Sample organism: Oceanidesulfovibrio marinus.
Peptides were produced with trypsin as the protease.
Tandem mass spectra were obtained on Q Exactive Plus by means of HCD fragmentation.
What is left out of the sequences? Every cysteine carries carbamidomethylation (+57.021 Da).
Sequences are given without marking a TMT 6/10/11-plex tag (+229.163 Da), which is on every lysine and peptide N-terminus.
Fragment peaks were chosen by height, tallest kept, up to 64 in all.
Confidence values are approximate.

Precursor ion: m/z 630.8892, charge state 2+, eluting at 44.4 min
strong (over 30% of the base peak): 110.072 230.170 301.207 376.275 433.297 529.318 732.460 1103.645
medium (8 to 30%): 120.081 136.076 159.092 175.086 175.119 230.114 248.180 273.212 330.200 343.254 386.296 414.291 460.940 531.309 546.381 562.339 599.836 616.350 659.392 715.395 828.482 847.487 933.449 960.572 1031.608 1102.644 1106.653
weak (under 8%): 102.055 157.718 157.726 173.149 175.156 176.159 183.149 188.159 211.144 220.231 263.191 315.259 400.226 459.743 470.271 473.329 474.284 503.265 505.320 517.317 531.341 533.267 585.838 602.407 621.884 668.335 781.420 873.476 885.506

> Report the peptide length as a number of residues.
It contains 7 residues.

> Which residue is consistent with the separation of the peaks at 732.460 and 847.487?
A gap of 115.027 fits aspartate (D), residue mass 115.027.

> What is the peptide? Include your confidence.
AIDWLGK, probability 99%

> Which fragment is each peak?
376.28 [y1], 433.30 [y2], 546.38 [y3], 732.46 [y4], 847.49 [y5], 960.57 [y6], 301.21 [b1], 414.29 [b2], 529.32 [b3], 715.40 [b4], 828.48 [b5], 885.51 [b6], 273.21 [a1], 386.30 [a2], 621.88 [precursor-H2O++], 159.09 [immonium W], 230.17 [cleaved tag]

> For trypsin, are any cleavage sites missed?
Missed cleavages: none.

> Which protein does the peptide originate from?
Flavodoxin family protein (DQK91_06290, A0A6P1ZI48), residues 181 to 187.

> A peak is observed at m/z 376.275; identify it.
m/z 376.275 is due to y1, that is, the last residue (K), charge 1+.